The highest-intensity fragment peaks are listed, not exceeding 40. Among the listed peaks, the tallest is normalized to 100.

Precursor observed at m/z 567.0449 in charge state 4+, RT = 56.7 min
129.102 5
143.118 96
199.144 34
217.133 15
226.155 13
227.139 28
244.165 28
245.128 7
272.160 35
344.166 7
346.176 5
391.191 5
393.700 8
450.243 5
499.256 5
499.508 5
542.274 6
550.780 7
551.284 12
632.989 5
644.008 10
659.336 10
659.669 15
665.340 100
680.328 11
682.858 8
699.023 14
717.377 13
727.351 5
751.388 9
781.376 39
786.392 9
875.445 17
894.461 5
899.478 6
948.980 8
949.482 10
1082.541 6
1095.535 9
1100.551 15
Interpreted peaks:
mz,ion
551.284,y4
680.328,y5
781.376,y6
391.191,y6++
894.461,y7
1095.535,y9
682.858,y12++
751.388,y13++
875.445,y15++
948.980,y16++
632.989,y16+++
665.340,y17+++
499.256,y17++++
699.023,y18+++
272.160,b2
129.102,y1-H2O
717.377,y6-CH4SO
143.118,a1
244.165,a2
217.133,internal PF-CO
245.128,internal PF
346.176,internal TPF
499.508,y17++++ isotope
949.482,y16++ isotope
Rank 1: [Carbamidomethyl]-ITPFTFHGVISNITEM[Oxidation]KEK (80%)

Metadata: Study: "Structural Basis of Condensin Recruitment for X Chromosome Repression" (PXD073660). The sample originates from Caenorhabditis elegans. Recombinant proteins cross-linked with 0.5 mM BS3, cross-linked bands excised from SDS-PAGE, in-gel trypsin digest; Vanquish Neo with 50 cm µPAC Neo column, 60 min gradient; Orbitrap Ascend DDA, stepped HCD. The sample: treatment: BS3 cross-linking; dose: 0.5 mM BS3; extract: in-gel trypsin digest of cross-linked bands. Digestion of the proteins employed trypsin. Spectra were acquired on Orbitrap Ascend.